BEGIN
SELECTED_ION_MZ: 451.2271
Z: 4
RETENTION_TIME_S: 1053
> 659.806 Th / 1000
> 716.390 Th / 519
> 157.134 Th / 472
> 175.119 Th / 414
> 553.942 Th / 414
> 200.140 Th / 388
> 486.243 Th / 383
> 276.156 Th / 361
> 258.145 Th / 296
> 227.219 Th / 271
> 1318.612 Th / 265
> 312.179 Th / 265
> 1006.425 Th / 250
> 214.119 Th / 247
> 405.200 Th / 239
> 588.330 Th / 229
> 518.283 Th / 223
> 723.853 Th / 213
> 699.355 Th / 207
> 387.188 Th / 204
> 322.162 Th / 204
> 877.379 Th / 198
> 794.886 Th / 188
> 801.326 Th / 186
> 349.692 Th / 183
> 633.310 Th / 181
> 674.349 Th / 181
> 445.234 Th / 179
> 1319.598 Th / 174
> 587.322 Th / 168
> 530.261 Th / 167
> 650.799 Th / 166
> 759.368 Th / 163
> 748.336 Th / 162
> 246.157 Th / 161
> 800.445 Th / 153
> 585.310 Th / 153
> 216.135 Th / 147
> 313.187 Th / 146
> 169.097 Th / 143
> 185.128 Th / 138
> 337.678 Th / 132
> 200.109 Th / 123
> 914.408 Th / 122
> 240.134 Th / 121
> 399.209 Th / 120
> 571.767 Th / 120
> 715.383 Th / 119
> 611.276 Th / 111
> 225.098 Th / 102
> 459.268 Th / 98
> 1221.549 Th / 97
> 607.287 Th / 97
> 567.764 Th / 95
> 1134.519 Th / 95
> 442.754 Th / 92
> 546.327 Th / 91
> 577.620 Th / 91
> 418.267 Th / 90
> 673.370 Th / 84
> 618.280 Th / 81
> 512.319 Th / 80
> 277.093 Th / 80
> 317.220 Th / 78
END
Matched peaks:
200.140: internal AK
214.119: b3+
216.135: internal SK
258.145: y2-H2O+
276.156: y2+
313.187: internal KPS
387.188: y3-H2O+
405.200: y3+
518.283: y4+
530.261: y14+++
553.942: y15+++
567.764: y9++
577.620: y16+++
611.276: y10++
633.310: y5+
650.799: y11-H2O++
659.806: y11++
699.355: b14++
723.853: y12++
748.336: y6+
759.368: y13++
794.886: y14++
877.379: y7+
1006.425: y8+
1134.519: y9+
1221.549: y10+
1318.612: y11+
What it could be: {"AAAAAKPSKEEDDIEEK": "almost certain, 99%"}
PTMs: none | Calculated mass: 1800.8741 Da | Bonds covered: 15 of 16 | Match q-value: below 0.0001 | Source protein: ATP-binding cassette sub-family F member 1 (abcf1, Q6NV15) | Residues: 204-220 | Order taken from the database: E16-K17

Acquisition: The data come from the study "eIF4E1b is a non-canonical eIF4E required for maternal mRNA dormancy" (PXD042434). Species of origin: Danio rerio. The sample was digested using trypsin. Dissociation method: HCD.